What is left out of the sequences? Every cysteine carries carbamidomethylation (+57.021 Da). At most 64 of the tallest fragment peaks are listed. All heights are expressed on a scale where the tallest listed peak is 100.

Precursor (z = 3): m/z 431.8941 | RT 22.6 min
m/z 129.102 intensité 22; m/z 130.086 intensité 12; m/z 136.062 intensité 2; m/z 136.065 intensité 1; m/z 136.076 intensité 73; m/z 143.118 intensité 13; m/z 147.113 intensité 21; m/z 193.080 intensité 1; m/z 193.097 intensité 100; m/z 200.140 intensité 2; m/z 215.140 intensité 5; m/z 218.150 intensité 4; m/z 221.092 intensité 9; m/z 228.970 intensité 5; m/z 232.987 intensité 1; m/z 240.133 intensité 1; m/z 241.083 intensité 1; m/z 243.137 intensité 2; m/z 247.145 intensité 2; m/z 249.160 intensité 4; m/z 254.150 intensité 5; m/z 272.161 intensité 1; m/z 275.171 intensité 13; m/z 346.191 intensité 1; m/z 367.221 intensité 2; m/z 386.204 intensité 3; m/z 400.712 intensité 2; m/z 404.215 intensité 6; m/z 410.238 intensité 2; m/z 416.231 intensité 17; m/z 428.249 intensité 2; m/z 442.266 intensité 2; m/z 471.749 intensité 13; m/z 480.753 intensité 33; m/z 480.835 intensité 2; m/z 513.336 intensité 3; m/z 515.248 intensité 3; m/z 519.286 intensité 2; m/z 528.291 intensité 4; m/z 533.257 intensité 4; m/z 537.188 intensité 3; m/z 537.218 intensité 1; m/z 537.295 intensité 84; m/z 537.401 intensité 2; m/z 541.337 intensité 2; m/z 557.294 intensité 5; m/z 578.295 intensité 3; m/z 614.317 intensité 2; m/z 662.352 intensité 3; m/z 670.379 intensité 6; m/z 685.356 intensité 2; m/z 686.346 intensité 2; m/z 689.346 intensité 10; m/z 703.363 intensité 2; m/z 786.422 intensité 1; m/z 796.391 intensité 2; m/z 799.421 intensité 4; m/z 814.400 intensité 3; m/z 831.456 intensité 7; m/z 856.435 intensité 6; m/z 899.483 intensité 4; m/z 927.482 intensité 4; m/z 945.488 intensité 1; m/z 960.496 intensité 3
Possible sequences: {"GYIEKGIEEGAK": 0.99}
Modifications: none
Elemental formula: C57H92N14O20
Calculated mass: 1292.6612 Da
Precursor error: -0.6 ppm
Explained intensity: 78%
Backbone bonds with an ion: 9 of 11
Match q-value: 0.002
Specificity: one end was not made by the enzyme
Peaks accounted for:
m/z 129.102 intensité 22 <y1-H2O+>; m/z 130.086 intensité 12 <y1-NH3+>; m/z 136.062 intensité 2 <n/a>; m/z 136.065 intensité 1 <n/a>; m/z 136.076 intensité 73 <imm(Y)>; m/z 143.118 intensité 13 <n/a>; m/z 147.113 intensité 21 <y1+>; m/z 193.080 intensité 1 <n/a>; m/z 193.097 intensité 100 <a2+>; m/z 200.140 intensité 2 <y2-H2O+>; m/z 215.140 intensité 5 <n/a>; m/z 218.150 intensité 4 <y2+>; m/z 221.092 intensité 9 <b2+>; m/z 228.970 intensité 5 <n/a>; m/z 232.987 intensité 1 <n/a>; m/z 240.133 intensité 1 <n/a>; m/z 241.083 intensité 1 <n/a>; m/z 243.137 intensité 2 <n/a>; m/z 247.145 intensité 2 <n/a>; m/z 249.160 intensité 4 <n/a>; m/z 254.150 intensité 5 <n/a>; m/z 272.161 intensité 1 <n/a>; m/z 275.171 intensité 13 <y3+>; m/z 346.191 intensité 1 <n/a>; m/z 367.221 intensité 2 <n/a>; m/z 386.204 intensité 3 <y4-H2O+>; m/z 400.712 intensité 2 <n/a>; m/z 404.215 intensité 6 <y4+>; m/z 410.238 intensité 2 <n/a>; m/z 416.231 intensité 17 <y8++>; m/z 428.249 intensité 2 <int. IEKG>; m/z 442.266 intensité 2 <n/a>; m/z 471.749 intensité 13 <y9-H2O++>; m/z 480.753 intensité 33 <y9++>; m/z 480.835 intensité 2 <n/a>; m/z 513.336 intensité 3 <n/a>; m/z 515.248 intensité 3 <y5-H2O+>; m/z 519.286 intensité 2 <n/a>; m/z 528.291 intensité 4 <y10-H2O++>; m/z 533.257 intensité 4 <y5+>; m/z 537.188 intensité 3 <n/a>; m/z 537.218 intensité 1 <n/a>; m/z 537.295 intensité 84 <y10++>; m/z 537.401 intensité 2 <n/a>; m/z 541.337 intensité 2 <n/a>; m/z 557.294 intensité 5 <n/a>; m/z 578.295 intensité 3 <n/a>; m/z 614.317 intensité 2 <n/a>; m/z 662.352 intensité 3 <n/a>; m/z 670.379 intensité 6 <n/a>; m/z 685.356 intensité 2 <y7-H2O+>; m/z 686.346 intensité 2 <n/a>; m/z 689.346 intensité 10 <n/a>; m/z 703.363 intensité 2 <y7+>; m/z 786.422 intensité 1 <n/a>; m/z 796.391 intensité 2 <n/a>; m/z 799.421 intensité 4 <n/a>; m/z 814.400 intensité 3 <n/a>; m/z 831.456 intensité 7 <y8+>; m/z 856.435 intensité 6 <n/a>; m/z 899.483 intensité 4 <n/a>; m/z 927.482 intensité 4 <n/a>; m/z 945.488 intensité 1 <n/a>; m/z 960.496 intensité 3 <y9+>

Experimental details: Digestion of the proteins employed trypsin. Instrument and fragmentation method: Orbitrap Exploris 480, HCD.